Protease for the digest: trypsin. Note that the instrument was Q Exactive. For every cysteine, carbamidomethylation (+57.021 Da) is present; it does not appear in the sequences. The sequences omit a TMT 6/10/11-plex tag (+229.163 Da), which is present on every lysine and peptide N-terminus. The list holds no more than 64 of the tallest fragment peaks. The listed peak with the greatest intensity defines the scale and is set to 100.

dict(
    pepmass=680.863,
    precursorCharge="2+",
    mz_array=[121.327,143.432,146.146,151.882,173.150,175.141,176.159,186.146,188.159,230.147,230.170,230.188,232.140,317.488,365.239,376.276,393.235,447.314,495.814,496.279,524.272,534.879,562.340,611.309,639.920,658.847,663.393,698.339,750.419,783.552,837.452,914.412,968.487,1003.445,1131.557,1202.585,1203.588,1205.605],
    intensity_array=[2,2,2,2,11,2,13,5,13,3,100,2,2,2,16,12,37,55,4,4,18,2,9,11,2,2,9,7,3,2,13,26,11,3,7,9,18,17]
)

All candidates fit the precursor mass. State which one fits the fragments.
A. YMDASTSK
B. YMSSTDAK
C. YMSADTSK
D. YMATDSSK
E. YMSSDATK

The answer is YMSSTDAK, option B.

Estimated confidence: 99%
Assigned peaks: intact tag at 230.170; y2 at 447.314; b1 at 393.235; b6 at 914.412; b2 at 524.272; a1 at 365.239; y6 at 837.452; y1 at 376.276; y7 at 968.487; b3 at 611.309; y4 at 663.393; y3 at 562.340; b4 at 698.339; a2 at 496.279; y5 at 750.419